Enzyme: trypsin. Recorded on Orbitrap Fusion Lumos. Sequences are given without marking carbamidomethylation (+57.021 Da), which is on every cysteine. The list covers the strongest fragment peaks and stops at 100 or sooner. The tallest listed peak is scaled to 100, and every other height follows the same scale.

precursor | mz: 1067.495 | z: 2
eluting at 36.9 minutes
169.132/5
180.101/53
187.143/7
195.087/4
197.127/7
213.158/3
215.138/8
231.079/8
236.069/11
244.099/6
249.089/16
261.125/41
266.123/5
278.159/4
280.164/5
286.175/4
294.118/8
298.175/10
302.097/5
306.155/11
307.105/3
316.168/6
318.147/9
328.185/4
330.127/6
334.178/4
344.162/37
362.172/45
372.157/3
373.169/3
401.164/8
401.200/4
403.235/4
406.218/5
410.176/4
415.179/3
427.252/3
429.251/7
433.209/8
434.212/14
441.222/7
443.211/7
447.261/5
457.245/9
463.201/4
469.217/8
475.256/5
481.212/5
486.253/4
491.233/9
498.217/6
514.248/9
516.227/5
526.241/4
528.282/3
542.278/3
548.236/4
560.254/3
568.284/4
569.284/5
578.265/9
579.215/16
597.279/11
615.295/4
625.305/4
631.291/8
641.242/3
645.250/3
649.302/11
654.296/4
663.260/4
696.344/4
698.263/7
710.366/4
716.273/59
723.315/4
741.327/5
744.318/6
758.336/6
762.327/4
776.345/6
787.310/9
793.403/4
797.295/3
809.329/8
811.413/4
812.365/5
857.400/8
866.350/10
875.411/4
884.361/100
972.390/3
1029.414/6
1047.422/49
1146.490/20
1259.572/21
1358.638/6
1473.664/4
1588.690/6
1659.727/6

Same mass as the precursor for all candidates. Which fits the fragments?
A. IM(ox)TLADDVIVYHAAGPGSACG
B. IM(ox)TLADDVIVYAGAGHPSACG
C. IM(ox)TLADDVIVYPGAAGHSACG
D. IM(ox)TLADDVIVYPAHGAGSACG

D, peptide IM(ox)TLADDVIVYPAHGAGSACG. Matched b and y ions per candidate: 15 for A, 15 for B, 16 for C and 18 for D.

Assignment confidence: 99%
Peak identities: 187.143 is int. TL-CO; 195.087 is int. HG; 197.127 is b2-CH4SO+; 213.158 is int. VI; 215.138 is int. TL; 231.079 is int. M(ox)T-H2O; 236.069 is y2+; 249.089 is int. M(ox)T; 261.125 is b2+; 266.123 is int. AHG; 286.175 is int. TLA; 298.175 is b3-CH4SO+; 302.097 is int. ADD; 306.155 is int. PAH; 307.105 is y3+; 328.185 is int. DVI; 330.127 is int. DDV; 334.178 is a3+; 344.162 is b3-H2O+; 362.172 is b3+; 401.164 is int. ADDV; 401.200 is int. TLAD; 415.179 is int. LADD; 427.252 is int. DVIV; 433.209 is int. M(ox)TLA; 434.212 is int. PAHGA; 443.211 is int. DDVI; 447.261 is a4+; 457.245 is b4-H2O+; 469.217 is int. YPAH; 475.256 is b4+; 491.233 is int. PAHGAG; 528.282 is b5-H2O+; 579.215 is y7+; 698.263 is y8-H2O+; 716.273 is y8+; 758.336 is b7-H2O+; 776.345 is b7+; 787.310 is y9+; 811.413 is b8-CH4SO+; 857.400 is b8-H2O+; 866.350 is y10-H2O+; 875.411 is b8+; 884.361 is y10+; 1029.414 is y11-H2O+; 1047.422 is y11+; 1146.490 is y12+; 1259.572 is y13+; 1358.638 is y14+; 1473.664 is y15+; 1588.690 is y16+; 1659.727 is y17+